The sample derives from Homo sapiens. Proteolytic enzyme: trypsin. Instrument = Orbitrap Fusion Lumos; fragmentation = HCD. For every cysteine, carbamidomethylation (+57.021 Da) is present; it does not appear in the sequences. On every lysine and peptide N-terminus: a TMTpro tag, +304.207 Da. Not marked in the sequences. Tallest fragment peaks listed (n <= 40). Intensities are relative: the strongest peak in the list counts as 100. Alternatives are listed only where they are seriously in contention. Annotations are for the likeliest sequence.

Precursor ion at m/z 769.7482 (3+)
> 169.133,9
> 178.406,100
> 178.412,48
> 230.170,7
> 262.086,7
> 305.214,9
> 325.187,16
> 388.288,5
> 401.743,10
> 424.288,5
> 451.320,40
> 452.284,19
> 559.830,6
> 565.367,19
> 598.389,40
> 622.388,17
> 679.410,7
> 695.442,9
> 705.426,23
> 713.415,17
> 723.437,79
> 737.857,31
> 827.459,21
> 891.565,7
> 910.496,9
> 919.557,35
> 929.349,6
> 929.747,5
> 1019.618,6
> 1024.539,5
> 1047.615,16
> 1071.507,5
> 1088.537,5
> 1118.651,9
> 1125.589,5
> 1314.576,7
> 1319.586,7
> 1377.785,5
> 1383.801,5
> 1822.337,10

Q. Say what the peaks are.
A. 451.32 = y1 | 598.39 = y2 | 713.42 = y3 | 827.46 = y4 | 1088.54 = y6 | 452.28 = b1 | 565.37 = b2 | 622.39 = b3 | 723.44 = b4 | 919.56 = b6 | 1047.62 = b7 | 1118.65 = b8 | 910.50 = y5-CH4SO | 1024.54 = y6-CH4SO | 1071.51 = y6-NH3 | 1125.59 = y7-CH4SO | 705.43 = b4-H2O | 424.29 = a1 | 695.44 = a4 | 891.57 = a6 | 1019.62 = a7 | 262.09 = internal NM[Oxidation] | 325.19 = internal PVQ | 305.21 = whole tag

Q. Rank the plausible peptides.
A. FIGTPVQATNM[Oxidation]NDFK
Probability: 99%